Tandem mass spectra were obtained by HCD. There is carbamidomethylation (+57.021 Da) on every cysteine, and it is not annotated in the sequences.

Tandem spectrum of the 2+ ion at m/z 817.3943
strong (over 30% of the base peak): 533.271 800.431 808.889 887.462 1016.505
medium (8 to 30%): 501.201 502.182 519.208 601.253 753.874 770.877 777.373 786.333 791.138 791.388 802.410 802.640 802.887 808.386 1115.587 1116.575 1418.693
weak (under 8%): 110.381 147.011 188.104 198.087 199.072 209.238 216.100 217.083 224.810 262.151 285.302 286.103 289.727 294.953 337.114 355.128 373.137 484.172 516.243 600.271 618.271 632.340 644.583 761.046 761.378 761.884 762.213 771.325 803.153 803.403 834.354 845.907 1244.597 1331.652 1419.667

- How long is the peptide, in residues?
  The peptide is 16 residues long.

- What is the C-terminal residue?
  R = arginine.

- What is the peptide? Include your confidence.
  QSSSEVESPAVPSSSR
P(correct): 0.99

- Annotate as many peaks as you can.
  y5 533.271
y8 800.431
y10 1016.505
y9 887.462
p-NH3++ 808.889
p-H2O++ 808.386
y11 1115.587
b5-NH3 502.182
b6-NH3 601.253
y14 1418.693
b5 519.208
b5-H2O 501.201
b2 216.100
y13 1331.652
b2-NH3 199.072
b6-H2O 600.271
int SE 217.083
b6 618.271
y6 632.340
y5-NH3 516.243
b8 834.354
b2-H2O 198.087
b4-NH3 373.137
a2 188.104
y2 262.151
b3-NH3 286.103

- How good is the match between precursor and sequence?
  Taking 817.3868 as the calculated m/z, the error equals +9.1 ppm.

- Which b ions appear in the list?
  b2, b5, b6 and b8.

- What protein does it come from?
  Protein MCM10 homolog (MCM10, Q7L590), residues 586 to 601.